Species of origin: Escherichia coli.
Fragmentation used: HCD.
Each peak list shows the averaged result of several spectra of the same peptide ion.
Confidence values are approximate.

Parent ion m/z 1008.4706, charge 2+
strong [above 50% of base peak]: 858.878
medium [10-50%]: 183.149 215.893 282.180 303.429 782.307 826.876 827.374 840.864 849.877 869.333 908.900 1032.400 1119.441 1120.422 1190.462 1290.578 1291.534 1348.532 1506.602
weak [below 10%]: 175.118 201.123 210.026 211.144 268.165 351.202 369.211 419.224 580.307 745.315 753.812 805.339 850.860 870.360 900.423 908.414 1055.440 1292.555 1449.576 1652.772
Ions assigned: y(1) = 175.118 | y(7) = 782.307 | y(8) = 869.333 | y(9) = 1032.400 | y(10) = 1119.441 | y(11) = 1190.462 | y(12) = 1291.534 | y(13) = 1348.532 | y(14) = 1449.576 | y(15) = 1506.602 | y(15)^2+ = 753.812 | y(17)^2+ = 858.878 | y(18)^2+ = 908.414 | b(2) = 201.123 | y(8)-CH4SO = 805.339 | y(10)-CH4SO = 1055.440 | y(15)-NH3^2+ = 745.315 | y(17)-CH4SO^2+ = 826.876 | y(17)-H2O^2+ = 849.877 | b(3)-H2O = 282.180 | int(PL-CO) = 183.149 | int(PL) = 211.144 | int(PLG) = 268.165 | int(PLGT) = 369.211 | y(17)-CH4SO^2+ isotope = 827.374 | y(12) isotope = 1292.555
Peptide: ISVPLGTGTASYSGSM(+15.99)SNDR 0.99
Mods: oxidation on M16; Theoretical neutral mass: 2014.9266 Da; Bond coverage: 12 of 19; Order taken from the database: I1-S2, P4-L5, G14-D19